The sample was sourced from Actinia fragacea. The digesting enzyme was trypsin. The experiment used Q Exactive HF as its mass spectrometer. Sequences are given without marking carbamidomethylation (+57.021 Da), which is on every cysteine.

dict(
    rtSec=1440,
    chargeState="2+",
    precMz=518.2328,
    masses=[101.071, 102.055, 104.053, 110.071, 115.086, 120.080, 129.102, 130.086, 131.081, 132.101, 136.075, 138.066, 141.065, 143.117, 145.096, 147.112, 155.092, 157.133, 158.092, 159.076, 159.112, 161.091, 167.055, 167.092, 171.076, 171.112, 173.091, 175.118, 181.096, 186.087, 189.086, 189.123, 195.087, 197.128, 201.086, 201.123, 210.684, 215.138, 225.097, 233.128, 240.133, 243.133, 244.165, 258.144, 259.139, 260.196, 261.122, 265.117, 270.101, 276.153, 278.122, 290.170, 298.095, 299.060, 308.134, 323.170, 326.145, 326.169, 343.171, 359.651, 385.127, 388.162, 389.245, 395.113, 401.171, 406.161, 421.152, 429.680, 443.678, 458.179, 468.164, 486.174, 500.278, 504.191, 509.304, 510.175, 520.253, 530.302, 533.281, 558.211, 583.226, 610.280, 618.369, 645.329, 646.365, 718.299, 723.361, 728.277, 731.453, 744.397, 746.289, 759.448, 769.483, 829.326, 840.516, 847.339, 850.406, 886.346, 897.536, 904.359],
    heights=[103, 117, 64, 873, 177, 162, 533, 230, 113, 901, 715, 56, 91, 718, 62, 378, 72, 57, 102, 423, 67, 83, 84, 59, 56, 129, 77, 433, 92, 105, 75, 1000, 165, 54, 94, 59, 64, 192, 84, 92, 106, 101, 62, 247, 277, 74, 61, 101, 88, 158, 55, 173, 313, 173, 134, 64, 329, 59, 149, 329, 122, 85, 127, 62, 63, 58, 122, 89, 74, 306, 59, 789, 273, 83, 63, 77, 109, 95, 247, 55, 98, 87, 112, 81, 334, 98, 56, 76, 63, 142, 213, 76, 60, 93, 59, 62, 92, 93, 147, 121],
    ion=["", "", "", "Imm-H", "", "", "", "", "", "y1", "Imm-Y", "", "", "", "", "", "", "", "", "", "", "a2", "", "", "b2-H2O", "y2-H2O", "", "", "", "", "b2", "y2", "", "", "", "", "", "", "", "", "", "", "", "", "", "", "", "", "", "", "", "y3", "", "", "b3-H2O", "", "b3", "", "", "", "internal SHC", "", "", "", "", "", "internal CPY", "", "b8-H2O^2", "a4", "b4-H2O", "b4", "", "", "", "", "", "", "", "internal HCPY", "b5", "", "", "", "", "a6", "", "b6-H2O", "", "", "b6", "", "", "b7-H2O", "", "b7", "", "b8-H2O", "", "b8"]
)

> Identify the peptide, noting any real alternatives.
1) TSHCPYTGL (confident)

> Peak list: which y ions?
y1, y2 and y3.

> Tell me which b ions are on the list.
b2, b3, b4, b5, b6, b7 and b8.